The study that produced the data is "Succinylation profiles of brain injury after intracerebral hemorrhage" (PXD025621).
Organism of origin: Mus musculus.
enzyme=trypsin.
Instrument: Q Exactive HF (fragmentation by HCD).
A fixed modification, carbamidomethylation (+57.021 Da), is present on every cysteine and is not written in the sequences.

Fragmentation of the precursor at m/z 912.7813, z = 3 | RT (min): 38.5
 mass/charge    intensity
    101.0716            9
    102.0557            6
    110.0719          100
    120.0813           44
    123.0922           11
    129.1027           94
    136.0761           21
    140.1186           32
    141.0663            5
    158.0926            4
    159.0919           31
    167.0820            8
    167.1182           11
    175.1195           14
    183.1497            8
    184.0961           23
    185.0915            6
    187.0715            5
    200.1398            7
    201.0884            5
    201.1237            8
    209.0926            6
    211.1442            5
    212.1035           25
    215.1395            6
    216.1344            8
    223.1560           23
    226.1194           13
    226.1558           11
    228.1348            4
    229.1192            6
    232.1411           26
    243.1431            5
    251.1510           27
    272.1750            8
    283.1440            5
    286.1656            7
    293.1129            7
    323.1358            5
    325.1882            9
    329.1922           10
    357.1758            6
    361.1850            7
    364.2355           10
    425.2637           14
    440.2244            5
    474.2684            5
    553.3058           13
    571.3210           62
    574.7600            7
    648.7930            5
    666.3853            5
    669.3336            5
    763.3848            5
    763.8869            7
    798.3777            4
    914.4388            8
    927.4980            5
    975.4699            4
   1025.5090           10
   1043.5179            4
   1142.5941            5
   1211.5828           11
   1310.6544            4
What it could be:
1. GIWHNDNK[Succinyl]TFLVWINEEDHLR, probability 0.90
Mods: succinylation on K8; Formula: C124H178N34O37; Intensity explained: 32%; Bond coverage: 7 of 20; Source protein: Creatine kinase B-type (Ckb, Q04447)
Fragment matches: {"immonium E": 102.06, "immonium H": 110.07, "immonium F": 120.08, "y1-NH3": 158.09, "immonium W": 159.09, "y1": 175.12, "INE internal": 357.18, "y3": 425.26, "b9-H2O^2+": 574.76, "b10-NH3^2+": 648.79, "y5": 669.33, "b12^2+": 763.38, "b12^2+ 13C": 763.89, "y6": 798.38, "y8": 1025.51, "y9": 1211.58, "y10": 1310.65}